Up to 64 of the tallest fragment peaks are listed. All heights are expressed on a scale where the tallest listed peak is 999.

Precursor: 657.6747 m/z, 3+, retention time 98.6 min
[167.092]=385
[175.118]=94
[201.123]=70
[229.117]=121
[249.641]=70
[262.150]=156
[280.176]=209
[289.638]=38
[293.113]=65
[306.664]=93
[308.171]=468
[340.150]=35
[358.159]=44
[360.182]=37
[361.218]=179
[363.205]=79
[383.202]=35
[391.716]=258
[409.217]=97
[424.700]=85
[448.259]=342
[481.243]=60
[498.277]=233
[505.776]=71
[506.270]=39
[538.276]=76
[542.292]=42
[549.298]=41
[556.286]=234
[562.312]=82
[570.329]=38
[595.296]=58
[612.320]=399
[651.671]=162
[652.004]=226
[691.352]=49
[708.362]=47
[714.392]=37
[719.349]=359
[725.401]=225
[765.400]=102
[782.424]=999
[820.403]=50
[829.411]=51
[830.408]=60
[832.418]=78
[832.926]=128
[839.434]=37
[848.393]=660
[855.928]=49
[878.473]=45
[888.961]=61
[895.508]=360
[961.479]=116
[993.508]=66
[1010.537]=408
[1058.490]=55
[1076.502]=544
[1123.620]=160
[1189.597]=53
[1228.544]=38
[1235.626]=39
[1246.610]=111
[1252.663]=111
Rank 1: H(cam)LTFYELDLGLNHVSR [0.85]; or (cam)-HLTFYELDLGLNHVSR [0.05]
Modified residues: carbamidomethylation on H1; Elemental formula: C89H135N25O26; Precursor error: +0.6 ppm; Intensity explained: 95%; Cleavages seen: 15 of 15; Precursor neutral mass: 1970.002 Da
Fragment assignments for the leading candidate: 175.12 = y1; 262.15 = y2; 361.22 = y3; 498.28 = y4; 249.64 = y4^2; 612.32 = y5; 306.66 = y5^2; 725.40 = y6; 363.21 = y6^2; 782.42 = y7; 391.72 = y7^2; 895.51 = y8; 448.26 = y8^2; 1010.54 = y9; 505.78 = y9^2; 1123.62 = y10; 562.31 = y10^2; 1252.66 = y11; 708.36 = y12^2; 832.42 = y14^2; 888.96 = y15^2; 308.17 = b2; 409.22 = b3; 556.29 = b4; 719.35 = b5; 360.18 = b5^2; 848.39 = b6; 424.70 = b6^2; 961.48 = b7; 481.24 = b7^2; 1076.50 = b8; 1189.60 = b9; 595.30 = b9^2; 1246.61 = b10; 765.40 = y7-NH3; 383.20 = y7-NH3^2; 993.51 = y9-NH3; 1235.63 = y11-NH3; 538.28 = b4-H2O; 1058.49 = b8-H2O; 167.09 = a1; 280.18 = a2; 691.35 = a5; 820.40 = a6; 651.67 = prec-H2O^3; 652.00 = prec-NH3^3; 201.12 = LD-CO internal; 229.12 = LD internal; 293.11 = YE internal; 340.15 = ELD-H2O internal; 358.16 = ELD internal; 832.93 = y14^2+i

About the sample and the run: The sample was prepared from Arabidopsis thaliana. The digest was prepared with trypsin.